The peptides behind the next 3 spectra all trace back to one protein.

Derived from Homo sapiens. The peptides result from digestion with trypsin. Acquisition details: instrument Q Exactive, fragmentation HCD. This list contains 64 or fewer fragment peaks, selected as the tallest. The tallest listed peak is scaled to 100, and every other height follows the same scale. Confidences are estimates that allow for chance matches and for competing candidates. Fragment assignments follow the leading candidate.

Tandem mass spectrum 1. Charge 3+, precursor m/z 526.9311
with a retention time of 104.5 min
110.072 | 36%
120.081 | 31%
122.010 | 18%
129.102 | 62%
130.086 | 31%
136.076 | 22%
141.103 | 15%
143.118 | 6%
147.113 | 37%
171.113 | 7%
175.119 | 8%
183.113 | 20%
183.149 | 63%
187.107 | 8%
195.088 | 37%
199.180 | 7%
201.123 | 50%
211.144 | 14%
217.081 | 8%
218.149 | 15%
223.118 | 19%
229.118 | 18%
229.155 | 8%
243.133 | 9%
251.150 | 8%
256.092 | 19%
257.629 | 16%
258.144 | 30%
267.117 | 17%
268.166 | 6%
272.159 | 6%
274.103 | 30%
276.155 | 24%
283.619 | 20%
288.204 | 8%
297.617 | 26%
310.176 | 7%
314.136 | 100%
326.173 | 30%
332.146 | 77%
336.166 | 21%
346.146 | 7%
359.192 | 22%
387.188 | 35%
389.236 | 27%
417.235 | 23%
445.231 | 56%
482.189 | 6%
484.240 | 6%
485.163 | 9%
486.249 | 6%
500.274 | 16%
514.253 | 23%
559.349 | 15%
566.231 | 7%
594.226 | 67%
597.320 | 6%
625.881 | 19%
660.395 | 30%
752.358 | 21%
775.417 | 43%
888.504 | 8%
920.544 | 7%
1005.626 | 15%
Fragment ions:
m/z 110.072: Imm-H
m/z 129.102: y1-H2O
m/z 130.086: y1-NH3
m/z 143.118: int(GL-CO)
m/z 147.113: y1
m/z 171.113: int(GL)
m/z 183.149: int(PI-CO)
m/z 195.088: b2
m/z 201.123: int(ID-CO)
m/z 211.144: int(PI)
m/z 217.081: int(DT)
m/z 223.118: b4^2
m/z 229.118: int(ID)
m/z 243.133: int(IE)
m/z 251.150: int(HL)
m/z 256.092: int(DTG-H2O)
m/z 258.144: y2-H2O
m/z 272.159: int(TGL)
m/z 274.103: int(DTG)
m/z 276.155: y2
m/z 297.617: b5^2
m/z 314.136: b3-H2O
m/z 326.173: int(PID)
m/z 332.146: b3
m/z 346.146: b6^2
m/z 387.188: int(IDTG)
m/z 389.236: y3
m/z 417.235: a4
m/z 445.231: b4
m/z 484.240: int(PIDTG)
m/z 559.349: y5
m/z 566.231: a5
m/z 594.226: b5
m/z 597.320: int(PIDTGL)
m/z 660.395: y6
m/z 775.417: y7
m/z 888.504: y8
Call: HGHLC(mmts)PIDTGLIEK (99%)

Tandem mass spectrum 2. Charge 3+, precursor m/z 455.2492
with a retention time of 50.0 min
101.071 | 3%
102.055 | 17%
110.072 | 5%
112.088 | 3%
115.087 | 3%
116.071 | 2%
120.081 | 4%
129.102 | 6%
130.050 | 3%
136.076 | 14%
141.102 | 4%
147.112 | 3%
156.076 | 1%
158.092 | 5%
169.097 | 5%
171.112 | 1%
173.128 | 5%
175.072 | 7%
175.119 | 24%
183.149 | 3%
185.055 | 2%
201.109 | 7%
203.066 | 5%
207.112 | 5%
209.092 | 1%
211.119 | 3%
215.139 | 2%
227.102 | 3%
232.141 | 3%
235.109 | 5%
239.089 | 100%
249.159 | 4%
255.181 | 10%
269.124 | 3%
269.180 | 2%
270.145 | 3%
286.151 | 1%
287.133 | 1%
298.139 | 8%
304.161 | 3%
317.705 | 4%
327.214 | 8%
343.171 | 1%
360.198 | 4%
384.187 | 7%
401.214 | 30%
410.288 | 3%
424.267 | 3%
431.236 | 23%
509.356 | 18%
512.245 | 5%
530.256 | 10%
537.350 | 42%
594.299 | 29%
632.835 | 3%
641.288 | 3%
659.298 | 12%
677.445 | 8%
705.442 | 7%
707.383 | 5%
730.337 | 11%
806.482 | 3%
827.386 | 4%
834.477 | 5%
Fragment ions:
m/z 102.055: Imm-E
m/z 112.088: Imm-R-NH3
m/z 158.092: y1-NH3
m/z 171.112: b2
m/z 175.119: y1
m/z 201.109: y3^2
m/z 269.180: b5^2
m/z 286.151: y2-H2O
m/z 287.133: y2-NH3
m/z 298.139: int(PAE)
m/z 304.161: y2
m/z 317.705: b6^2
m/z 327.214: b3
m/z 384.187: y3-NH3
m/z 401.214: y3
m/z 424.267: b4
m/z 509.356: a5
m/z 512.245: y4-H2O
m/z 530.256: y4
m/z 537.350: b5
m/z 632.835: y11^2
m/z 641.288: y5-H2O
m/z 659.298: y5
m/z 677.445: a7
m/z 705.442: b7
m/z 730.337: y6
m/z 806.482: a8
m/z 827.386: y7
m/z 834.477: b8
Call: VARPLPAEEPER (99%)

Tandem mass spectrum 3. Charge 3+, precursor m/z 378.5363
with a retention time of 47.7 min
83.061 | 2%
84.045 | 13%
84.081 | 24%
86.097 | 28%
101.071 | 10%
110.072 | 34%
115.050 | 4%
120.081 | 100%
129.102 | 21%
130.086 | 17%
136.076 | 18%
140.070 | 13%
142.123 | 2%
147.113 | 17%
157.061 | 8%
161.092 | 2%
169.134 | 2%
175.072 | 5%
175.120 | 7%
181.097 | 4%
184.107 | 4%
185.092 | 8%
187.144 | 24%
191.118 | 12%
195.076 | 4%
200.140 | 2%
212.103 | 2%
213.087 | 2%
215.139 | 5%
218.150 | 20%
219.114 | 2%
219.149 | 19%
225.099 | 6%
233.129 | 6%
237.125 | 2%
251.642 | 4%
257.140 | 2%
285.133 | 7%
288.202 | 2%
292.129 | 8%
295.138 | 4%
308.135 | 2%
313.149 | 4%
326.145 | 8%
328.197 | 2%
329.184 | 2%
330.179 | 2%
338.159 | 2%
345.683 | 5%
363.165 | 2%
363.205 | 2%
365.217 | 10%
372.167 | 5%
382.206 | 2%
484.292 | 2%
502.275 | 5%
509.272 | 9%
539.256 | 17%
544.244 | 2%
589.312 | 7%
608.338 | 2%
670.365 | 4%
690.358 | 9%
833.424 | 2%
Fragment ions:
m/z 84.045: Imm-Q-NH3
m/z 84.081: Imm-K-NH3
m/z 86.097: Imm-L/I
m/z 101.071: a1
m/z 110.072: Imm-H
m/z 120.081: Imm-F
m/z 129.102: y1-H2O
m/z 130.086: y1-NH3
m/z 147.113: y1
m/z 187.144: int(TI-CO)
m/z 191.118: int(FA-CO)
m/z 200.140: y2-H2O
m/z 212.103: b2-H2O
m/z 213.087: b2-NH3
m/z 215.139: int(TI)
m/z 218.150: y2
m/z 219.114: int(FA)
m/z 225.099: int(SH)
m/z 251.642: y4^2
m/z 257.140: int(HF-CO)
m/z 285.133: int(HF)
m/z 308.135: int(TSH-H2O)
m/z 313.149: b3-H2O
m/z 326.145: int(TSH)
m/z 345.683: y6^2
m/z 365.217: y3
m/z 372.167: int(SHF)
m/z 502.275: y4
m/z 589.312: y5
m/z 690.358: y6
Call: QTTITSHFAK (99%)

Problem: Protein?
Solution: DNA (cytosine-5)-methyltransferase 1 (DNMT1, P26358).